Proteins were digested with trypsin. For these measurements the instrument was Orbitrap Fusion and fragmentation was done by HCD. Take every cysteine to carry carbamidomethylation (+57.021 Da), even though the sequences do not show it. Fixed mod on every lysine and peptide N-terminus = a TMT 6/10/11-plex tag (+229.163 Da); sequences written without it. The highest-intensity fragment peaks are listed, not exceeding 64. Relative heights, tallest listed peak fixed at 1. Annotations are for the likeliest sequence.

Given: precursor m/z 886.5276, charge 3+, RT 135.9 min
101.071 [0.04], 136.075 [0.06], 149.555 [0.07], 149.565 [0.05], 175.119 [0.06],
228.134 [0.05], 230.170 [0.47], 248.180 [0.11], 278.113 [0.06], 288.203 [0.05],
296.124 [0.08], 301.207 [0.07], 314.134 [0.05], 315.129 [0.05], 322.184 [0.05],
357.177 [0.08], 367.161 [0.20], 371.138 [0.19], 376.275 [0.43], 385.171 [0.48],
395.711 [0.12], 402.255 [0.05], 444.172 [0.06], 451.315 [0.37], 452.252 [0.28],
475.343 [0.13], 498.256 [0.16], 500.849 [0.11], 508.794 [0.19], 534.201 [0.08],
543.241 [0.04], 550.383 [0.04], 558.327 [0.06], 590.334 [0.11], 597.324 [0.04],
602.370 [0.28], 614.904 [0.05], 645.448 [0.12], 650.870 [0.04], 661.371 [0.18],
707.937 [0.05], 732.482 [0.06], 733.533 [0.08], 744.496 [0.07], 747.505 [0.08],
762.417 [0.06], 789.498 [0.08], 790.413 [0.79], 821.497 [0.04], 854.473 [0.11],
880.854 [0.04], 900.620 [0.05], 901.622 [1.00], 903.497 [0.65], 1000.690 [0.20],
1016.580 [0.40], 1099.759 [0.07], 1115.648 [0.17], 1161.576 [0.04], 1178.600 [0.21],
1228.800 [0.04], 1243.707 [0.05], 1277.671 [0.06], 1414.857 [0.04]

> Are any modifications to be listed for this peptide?
No, none to report.

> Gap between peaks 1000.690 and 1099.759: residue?
The spacing comes out at 99.069. That corresponds to valine (V), residue mass 99.068.

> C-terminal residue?
Residue: lysine (K).

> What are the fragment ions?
{"y1": 376.275, "y2": 733.533, "y4": 901.622, "y4 2+": 451.315, "y5": 1000.690, "y5 2+": 500.849, "y6": 1099.759, "y6 2+": 550.383, "y7": 1228.800, "y7 2+": 614.904, "y9": 1414.857, "y9 2+": 707.937, "y11 2+": 821.497, "b1": 301.207, "b2": 402.255, "b4": 590.334, "b5": 661.371, "b6": 790.413, "b7": 903.497, "b8": 1016.580, "b9": 1115.648, "b10": 1243.707, "a6": 762.417, "parent-NH3 3+": 880.854, "internal-VQ": 228.134, "internal-QGE": 315.129, "internal-QGEE": 444.172, "immonium Q": 101.071, "cleaved tag": 230.170}

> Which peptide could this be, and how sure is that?
ATSTAELLVQGEEVVPAKK
Match probability: 0.99

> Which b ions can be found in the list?
b1, b2, b4, b5, b6, b7, b8, b9 and b10.

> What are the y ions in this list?
y1, y2, y4, y5, y6, y7, y9 and y11.

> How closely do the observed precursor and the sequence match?
The computed m/z is 886.5279; the error is therefore -0.4 ppm.